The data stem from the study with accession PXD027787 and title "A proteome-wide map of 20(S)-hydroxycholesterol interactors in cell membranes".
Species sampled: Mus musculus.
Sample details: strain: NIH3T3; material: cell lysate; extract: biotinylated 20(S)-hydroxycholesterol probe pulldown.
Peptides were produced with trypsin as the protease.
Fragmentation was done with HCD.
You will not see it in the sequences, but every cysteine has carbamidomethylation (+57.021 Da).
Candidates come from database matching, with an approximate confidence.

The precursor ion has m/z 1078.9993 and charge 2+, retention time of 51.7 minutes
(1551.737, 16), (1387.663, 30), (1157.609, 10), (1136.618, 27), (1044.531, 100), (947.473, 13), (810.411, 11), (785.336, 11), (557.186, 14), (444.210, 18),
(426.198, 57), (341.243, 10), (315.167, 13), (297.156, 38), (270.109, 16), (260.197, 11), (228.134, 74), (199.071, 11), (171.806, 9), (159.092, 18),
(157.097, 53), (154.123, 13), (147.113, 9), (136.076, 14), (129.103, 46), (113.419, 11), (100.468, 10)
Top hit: (carb)-IASEYYDDLPHYNSWIK
Confidence: 90%
Lower-ranked matches: n/a
Formula: C100H137N23O31
Precursor error: -0.5 ppm
Matched intensity: 82%
Backbone bonds with an ion: 11 of 16
Protein match: Sphingolipid delta(4)-desaturase DES1 (Degs1, O09005)
Position in protein: 279-295
Taxon: Mus musculus
Explained peaks:
129.103 a1
136.076 Y immonium
147.113 y1
157.097 b1
159.092 W immonium
228.134 b2
260.197 y2
297.156 b3-18
315.167 b3
426.198 b4-18
444.210 b4
557.186 internal YYDD
785.336 internal PHYNSW
810.411 y6
947.473 y7
1044.531 y8
1157.609 y9
1387.663 y11